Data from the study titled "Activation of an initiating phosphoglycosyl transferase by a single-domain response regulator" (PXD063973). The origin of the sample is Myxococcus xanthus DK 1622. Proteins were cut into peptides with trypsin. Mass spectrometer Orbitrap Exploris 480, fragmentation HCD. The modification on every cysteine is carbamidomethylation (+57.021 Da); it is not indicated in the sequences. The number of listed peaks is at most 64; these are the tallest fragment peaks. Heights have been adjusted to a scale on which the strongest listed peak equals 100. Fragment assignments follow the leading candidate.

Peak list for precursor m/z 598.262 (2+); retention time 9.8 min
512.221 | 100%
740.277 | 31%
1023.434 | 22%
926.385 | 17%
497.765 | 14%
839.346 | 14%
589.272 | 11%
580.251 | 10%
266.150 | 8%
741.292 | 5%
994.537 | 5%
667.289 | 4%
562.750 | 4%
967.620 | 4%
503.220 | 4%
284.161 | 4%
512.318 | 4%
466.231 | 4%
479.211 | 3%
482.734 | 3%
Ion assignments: y9²⁺ 512.22, y6 740.28, y9 1023.43, y8 926.39, y7 839.35, y5 580.25, int PSV-H2O 266.15, y10²⁺ 562.75, y9-H2O²⁺ 503.22, int PSV 284.16, y4 479.21
Candidate peptides:
1) ATPSVCTGCSR, probability 99%
Monoisotopic mass: 1194.5121 Da
Backbone bonds with an ion: 7 of 10
From protein: NADH dehydrogenase I, G subunit (MXAN_2728, Q1D8S8)
Location: 207-217
Protein's organism: Myxococcus xanthus
Observed mass: 1194.509 Da
Cleavage: one end was not made by the enzyme
Stretches of unproven order: G8-R11